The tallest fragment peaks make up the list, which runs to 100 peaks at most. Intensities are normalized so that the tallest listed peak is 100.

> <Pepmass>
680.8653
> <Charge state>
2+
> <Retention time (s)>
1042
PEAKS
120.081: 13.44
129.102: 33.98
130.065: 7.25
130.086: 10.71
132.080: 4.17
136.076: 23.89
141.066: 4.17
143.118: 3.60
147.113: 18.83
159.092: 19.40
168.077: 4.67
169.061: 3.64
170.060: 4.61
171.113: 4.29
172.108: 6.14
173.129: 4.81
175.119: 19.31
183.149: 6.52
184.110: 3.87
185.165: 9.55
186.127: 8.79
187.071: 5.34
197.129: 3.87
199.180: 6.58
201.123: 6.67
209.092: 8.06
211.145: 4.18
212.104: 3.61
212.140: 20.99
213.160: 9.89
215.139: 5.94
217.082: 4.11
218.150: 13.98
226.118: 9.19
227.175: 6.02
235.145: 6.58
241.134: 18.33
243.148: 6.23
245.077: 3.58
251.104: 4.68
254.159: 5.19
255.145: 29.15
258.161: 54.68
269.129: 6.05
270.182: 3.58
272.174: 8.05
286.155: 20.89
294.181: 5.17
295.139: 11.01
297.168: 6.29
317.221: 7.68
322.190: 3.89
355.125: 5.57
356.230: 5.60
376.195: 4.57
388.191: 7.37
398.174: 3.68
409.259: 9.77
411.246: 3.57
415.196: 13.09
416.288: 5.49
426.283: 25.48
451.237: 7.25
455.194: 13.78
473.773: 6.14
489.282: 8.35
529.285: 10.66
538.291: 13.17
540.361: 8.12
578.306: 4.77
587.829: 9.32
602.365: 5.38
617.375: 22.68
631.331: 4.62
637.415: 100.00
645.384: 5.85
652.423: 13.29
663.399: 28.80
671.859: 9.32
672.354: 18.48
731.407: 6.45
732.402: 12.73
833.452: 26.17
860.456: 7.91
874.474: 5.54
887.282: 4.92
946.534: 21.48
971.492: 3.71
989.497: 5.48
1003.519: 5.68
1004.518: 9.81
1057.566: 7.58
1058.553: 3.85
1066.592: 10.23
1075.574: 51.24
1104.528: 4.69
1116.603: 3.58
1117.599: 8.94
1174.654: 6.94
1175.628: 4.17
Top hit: WVELTDKLNSR
Estimated confidence: 0.99
Lower-ranked matches: none
PTMs: none; Error: +1.0 ppm; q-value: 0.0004; From protein: Microtubule-actin cross-linking factor 1, isoforms 1/2/3/4 (Macf1, Q9QXZ0); Residues: 4628-4638; Taxon: Mus musculus; Observed mass: 1359.716 Da; Residues whose order the peaks leave open: N9-S10
Peak annotations: imm(W) (159.092); y1 (175.119); a2 (258.161); b2 (286.155); int(KLN) (356.230); y3 (376.195); b3 (415.196); y8++ (473.773); y4 (489.282); y9-H2O++ (529.285); y9++ (538.291); y10++ (587.829); y5 (617.375); prec-H2O++ (671.859); prec-NH3++ (672.354); y6 (732.402); y7 (833.452); y8 (946.534); y9-H2O (1057.566); y9-NH3 (1058.553); y9 (1075.574); y10 (1174.654)
Apparently also in the isolation window: EGADEEEWVVAK, charge 2, m/z 681.31; its peaks: y1 (147.113); b2 (187.071); y2 (218.150); y3 (317.221); y4 (416.288); y5 (602.365); y6 (731.407); y7 (860.456); y8 (989.497); y9 (1104.528)

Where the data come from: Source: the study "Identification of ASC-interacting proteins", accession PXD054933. Sample species: Mus musculus. The sample: material: bone marrow-derived macrophages; genotype: Asc knockout; treatment: LPS plus ATP; dose: LPS 500 ng/mL, ATP 5 mM; extract: anti-ASC immunoprecipitation. Proteins were digested with trypsin. Fragment spectra were generated by HCD and measured on Q Exactive HF.